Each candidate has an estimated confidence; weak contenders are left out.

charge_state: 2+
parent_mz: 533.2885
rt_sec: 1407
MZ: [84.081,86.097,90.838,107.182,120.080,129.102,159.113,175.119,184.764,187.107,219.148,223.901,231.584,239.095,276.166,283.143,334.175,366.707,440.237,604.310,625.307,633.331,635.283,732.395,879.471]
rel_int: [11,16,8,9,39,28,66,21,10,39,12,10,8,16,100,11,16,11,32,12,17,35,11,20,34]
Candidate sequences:
  SVFVNKDTR, 0.99
Modified residues: none; Chemical formula: C46H76N14O15; Monoisotopic mass: 1064.5615 Da; Intensity explained: 72%; Bonds covered: 5 of 8; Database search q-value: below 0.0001; From protein: Succinate--CoA ligase [ADP-forming] subunit alpha (sucD, A0ABM5LWL2); Taxon: Bacillus atrophaeus; Measured neutral mass: 1064.562 Da; Residues whose order the peaks leave open: S1-V2, N5-D7
Fragment matches: y2 = 276.166; a2 = 159.113; imm. F = 120.080; b2 = 187.107; y5 = 633.331; y7 = 879.471; y7²⁺ = 440.237; y1 = 175.119; y6 = 732.395; b3 = 334.175; imm. K-NH3 = 84.081; y6²⁺ = 366.707

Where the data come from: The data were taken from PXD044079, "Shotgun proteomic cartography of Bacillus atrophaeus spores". Sample source (organism): Bacillus atrophaeus ATCC 9372. Digestion enzyme: trypsin. The experiment used Q Exactive HF as its mass spectrometer.